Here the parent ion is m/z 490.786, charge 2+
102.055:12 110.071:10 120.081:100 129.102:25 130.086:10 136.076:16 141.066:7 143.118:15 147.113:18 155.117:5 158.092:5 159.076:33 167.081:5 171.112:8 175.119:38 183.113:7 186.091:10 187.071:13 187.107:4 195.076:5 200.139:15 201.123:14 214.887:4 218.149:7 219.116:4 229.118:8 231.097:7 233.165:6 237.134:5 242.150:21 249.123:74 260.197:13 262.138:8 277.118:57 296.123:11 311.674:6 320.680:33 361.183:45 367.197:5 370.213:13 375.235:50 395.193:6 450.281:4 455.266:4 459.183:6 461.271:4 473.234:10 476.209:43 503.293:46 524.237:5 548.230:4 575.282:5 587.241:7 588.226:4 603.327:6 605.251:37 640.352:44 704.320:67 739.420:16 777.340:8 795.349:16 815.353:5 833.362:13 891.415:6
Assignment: AGIVHGTIGR
Conf.: almost certain
Modified residues: none | Theoretical neutral mass: 979.5563 Da | Share of listed intensity explained: 21% | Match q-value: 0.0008 | Residues whose order the peaks leave open: G2-I3, G6-G9
Peak annotations: 503.293 y5, 640.352 y6, 175.119 y1, 320.680 y6++, 242.150 b3, 739.420 y7, 370.213 y7++, 110.071 H immonium, 311.674 y6-H2O++, 158.092 y1-NH3, 455.266 y9++

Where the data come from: The protease used was trypsin. Instrument of acquisition: Q Exactive HF.